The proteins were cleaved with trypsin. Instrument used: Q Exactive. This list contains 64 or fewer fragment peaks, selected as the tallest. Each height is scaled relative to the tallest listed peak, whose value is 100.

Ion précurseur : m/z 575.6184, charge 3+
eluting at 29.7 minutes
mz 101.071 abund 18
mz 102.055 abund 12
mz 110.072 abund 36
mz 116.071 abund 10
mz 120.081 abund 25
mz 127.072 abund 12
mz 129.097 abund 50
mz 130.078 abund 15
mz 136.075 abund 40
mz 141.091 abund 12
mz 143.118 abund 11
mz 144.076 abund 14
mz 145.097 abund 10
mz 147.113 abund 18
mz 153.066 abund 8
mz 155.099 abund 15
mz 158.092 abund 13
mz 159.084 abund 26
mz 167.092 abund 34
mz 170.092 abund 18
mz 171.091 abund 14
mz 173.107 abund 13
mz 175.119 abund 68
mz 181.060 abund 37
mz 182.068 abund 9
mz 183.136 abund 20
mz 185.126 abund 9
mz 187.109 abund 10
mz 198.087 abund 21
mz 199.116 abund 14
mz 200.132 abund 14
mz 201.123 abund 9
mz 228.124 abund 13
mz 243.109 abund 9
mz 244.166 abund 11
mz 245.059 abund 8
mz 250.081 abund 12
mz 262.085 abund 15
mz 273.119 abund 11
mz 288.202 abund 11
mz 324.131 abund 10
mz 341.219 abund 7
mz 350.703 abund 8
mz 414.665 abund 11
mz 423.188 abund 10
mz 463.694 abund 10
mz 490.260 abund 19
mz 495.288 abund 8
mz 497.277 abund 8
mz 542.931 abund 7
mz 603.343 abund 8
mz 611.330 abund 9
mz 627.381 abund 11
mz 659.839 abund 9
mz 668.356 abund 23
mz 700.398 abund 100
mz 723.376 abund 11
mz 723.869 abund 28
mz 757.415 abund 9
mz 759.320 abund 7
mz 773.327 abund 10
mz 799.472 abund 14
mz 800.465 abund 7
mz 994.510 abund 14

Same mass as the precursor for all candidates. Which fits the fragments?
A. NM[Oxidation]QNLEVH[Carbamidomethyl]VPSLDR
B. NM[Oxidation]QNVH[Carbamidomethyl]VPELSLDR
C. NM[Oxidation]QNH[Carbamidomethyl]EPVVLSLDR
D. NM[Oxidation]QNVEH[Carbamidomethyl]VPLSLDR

(D)

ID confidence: probable, 90%
Fragment ions: y6 at 700.398; y1 at 175.119; H immonium at 110.072; y12-17^2 at 723.869; y11^2 at 668.356; b2-64 at 198.087; y4 at 490.260; Q immonium at 101.071; b2 at 262.085; y7 at 799.472; y1-17 at 158.092; E immonium at 102.055; y2-17 at 273.119; y12-18^2 at 723.376; b7^2 at 463.694; y10^2 at 611.330; y11-17^2 at 659.839; y8^2 at 497.277; y5 at 603.343; y6^2 at 350.703; b2-17 at 245.059